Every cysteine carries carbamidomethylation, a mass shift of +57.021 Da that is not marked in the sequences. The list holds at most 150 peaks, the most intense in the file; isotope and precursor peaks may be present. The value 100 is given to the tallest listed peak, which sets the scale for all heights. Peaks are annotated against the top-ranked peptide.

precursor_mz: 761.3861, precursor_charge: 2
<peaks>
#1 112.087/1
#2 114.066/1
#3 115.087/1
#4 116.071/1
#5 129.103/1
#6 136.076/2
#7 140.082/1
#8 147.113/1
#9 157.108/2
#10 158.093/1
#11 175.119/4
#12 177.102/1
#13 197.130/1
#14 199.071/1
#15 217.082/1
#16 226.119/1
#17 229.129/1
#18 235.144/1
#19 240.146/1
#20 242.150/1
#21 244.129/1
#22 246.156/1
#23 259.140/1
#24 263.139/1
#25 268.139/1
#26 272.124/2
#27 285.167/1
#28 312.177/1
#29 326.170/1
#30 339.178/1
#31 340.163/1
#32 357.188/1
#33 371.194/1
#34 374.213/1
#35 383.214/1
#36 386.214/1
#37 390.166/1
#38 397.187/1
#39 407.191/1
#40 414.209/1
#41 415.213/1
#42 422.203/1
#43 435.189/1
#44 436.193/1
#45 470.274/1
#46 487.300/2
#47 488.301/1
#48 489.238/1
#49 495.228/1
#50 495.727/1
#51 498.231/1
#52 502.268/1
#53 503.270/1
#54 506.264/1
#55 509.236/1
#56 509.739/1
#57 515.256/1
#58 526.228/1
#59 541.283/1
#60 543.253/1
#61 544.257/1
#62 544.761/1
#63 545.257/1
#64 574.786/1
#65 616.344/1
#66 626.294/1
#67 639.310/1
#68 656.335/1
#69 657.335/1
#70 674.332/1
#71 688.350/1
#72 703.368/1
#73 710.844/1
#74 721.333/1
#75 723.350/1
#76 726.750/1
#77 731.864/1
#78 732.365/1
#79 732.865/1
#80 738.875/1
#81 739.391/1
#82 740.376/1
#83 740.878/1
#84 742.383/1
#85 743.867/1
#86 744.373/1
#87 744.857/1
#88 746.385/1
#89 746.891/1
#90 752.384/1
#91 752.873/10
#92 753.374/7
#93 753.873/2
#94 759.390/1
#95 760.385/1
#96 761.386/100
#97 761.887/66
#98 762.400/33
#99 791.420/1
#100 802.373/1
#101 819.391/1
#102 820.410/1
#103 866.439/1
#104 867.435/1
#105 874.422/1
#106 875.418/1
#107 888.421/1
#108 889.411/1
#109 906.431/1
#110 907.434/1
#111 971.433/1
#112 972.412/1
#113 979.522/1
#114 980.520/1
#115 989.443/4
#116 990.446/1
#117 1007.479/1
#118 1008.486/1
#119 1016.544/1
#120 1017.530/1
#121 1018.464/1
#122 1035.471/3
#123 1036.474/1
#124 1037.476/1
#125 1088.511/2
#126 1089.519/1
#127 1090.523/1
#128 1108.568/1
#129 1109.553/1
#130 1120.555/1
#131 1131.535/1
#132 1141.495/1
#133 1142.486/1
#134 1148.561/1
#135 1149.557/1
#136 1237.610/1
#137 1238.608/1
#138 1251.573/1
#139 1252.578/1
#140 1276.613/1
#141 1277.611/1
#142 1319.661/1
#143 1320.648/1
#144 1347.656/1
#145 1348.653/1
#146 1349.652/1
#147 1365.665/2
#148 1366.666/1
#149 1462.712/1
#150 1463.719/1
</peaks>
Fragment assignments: 175.119 y1 +R, 246.156 y2 +A, 374.213 y3 +Q, 487.300 y4 +L, 616.344 y5 +E, 703.368 y6 +S, 866.439 y7 +Y, 979.522 y8 +L, 1108.568 y9 +E, 1237.610 y10 +E, 1365.665 y11 +Q, 285.167 b2 +RQ, 414.209 b3 +E, 543.253 b4 +E, 656.335 b5 +L, 819.391 b6 +Y, 906.431 b7 +S, 1035.471 b8 +E, 1148.561 b9 +L, 574.786 b9^2, 1276.613 b10 +Q, 1347.656 b11 +A, 674.332 b11^2, 157.108 y1-18, 158.093 y1-17, 229.129 y2-17, 357.188 y3-17, 470.274 y4-17, 268.139 b2-17, 397.187 b3-17, 526.228 b4-17, 639.310 b5-17, 802.373 b6-17, 888.421 b7-18, 889.411 b7-17, 509.236 b8-18^2, 1131.535 b9-17, 386.214 a3, 515.256 a4, 1007.479 a8, 1319.661 a11, 752.384 prec-18^2, 752.873 prec-17^2, 761.386 prec^2, 199.071 internal SE-18, 217.082 internal SE, 242.150 internal LQ, 371.194 internal ELQ, 112.087 Imm-R-17, 136.076 Imm-Y, 415.213 b3 iso1, 488.301 y4 iso1, 509.739 b8-18^2 iso1, 544.257 b4 iso1, 657.335 b5 iso1, 753.374 prec-17^2 iso1, 753.873 prec-17^2 iso2, 761.887 prec^2 iso1, 867.435 y7 iso1, 907.434 b7 iso1, 980.520 y8 iso1, 1008.486 a8 iso1, 1036.474 b8 iso1, 1037.476 b8 iso2, 1149.557 b9 iso1, 1238.608 y10 iso1, 1277.611 b10 iso1, 1348.653 b11 iso1, 1349.652 b11 iso2, 1366.666 y11 iso1
Candidate sequences:
  RQEELYSELQAR (99%)
Mods: none; Monoisotopic mass: 1520.7583 Da; Taxon: Homo sapiens; Neutral mass: 1520.758 Da

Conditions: The sample was taken from Homo sapiens. Conditions of this sample: run type: fraction series; strain: MHCC97H; material: cells; health: hepatocellular carcinoma; method: Q Exactive, data-dependent LC-MS/MS; fraction: fraction 21. Fragmentation was done with HCD.